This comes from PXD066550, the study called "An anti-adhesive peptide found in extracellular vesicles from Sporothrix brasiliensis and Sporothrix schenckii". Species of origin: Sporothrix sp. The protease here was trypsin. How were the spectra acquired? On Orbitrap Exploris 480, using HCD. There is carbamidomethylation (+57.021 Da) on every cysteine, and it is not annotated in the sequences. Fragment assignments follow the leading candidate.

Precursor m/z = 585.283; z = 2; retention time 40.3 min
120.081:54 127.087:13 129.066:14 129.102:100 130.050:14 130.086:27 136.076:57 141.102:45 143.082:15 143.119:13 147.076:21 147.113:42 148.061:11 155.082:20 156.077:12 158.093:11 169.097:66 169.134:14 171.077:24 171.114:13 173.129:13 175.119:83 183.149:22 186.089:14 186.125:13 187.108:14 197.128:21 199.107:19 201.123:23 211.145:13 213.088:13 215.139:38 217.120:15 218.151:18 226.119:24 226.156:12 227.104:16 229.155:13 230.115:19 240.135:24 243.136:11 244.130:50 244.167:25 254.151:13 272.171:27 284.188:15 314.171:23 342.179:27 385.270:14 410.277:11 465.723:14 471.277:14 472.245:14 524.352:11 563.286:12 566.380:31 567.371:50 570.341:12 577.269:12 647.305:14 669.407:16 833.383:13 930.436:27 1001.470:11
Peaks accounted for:
- y1, 147.113
- y2, 218.151
- y7, 647.305
- y8, 833.383
- y9, 930.436
- y9++, 465.723
- y10, 1001.470
- b2, 169.097
- b3, 240.135
- y1-H2O, 129.102
- y1-NH3, 130.086
- y2-NH3, 201.123
- a2, 141.102
Suggested sequence: PAAPWDDGAAAK [0.99]
Chemical formula: C52H76N14O17 | Monoisotopic mass: 1168.5513 Da | Matched intensity: 29% | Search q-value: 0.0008 | Source protein: 3-keto-steroid reductase (ERG27, A0ABP0BBW0) | Location: 2-13